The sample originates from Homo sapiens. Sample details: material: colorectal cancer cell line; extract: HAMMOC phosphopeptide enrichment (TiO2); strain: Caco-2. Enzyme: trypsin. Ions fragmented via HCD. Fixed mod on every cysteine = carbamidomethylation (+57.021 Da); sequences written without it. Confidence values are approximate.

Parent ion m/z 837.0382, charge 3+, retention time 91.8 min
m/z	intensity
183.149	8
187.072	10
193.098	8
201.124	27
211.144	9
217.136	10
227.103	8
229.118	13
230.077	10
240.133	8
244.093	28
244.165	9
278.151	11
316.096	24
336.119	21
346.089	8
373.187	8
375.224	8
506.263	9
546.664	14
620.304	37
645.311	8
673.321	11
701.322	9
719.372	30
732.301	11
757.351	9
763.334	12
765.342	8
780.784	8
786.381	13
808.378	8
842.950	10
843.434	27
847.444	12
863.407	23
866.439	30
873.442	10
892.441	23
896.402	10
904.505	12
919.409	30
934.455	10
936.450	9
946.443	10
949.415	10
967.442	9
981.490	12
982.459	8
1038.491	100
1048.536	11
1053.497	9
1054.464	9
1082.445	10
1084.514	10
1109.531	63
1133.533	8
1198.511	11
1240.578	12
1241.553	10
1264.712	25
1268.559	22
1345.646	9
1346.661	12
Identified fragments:
y3	375.224
y4	506.263
y5	620.304
y6	719.372
y7	866.439
y8	981.490
y9	1038.491
y10	1109.531
y11	1240.578
b3	373.187
b7	763.334
b9	919.409
b12	1268.559
a2	217.136
int. AGD	244.093
int. GYD	336.119
Putative peptide: IMQSSSEVGYDAMAGDFVNMVEK isolated at M+1
Chance of being right: 90%
Also possible: none
PTMs: none
Chemical formula: C106H166N26O38S3
Share of listed intensity explained: 43%
Neutral mass: 2508.093 Da (M+1 peak)
Order not shown by the fragments: I1-Q3, S4-E7, V8-G9, Y10-A12, V21-K23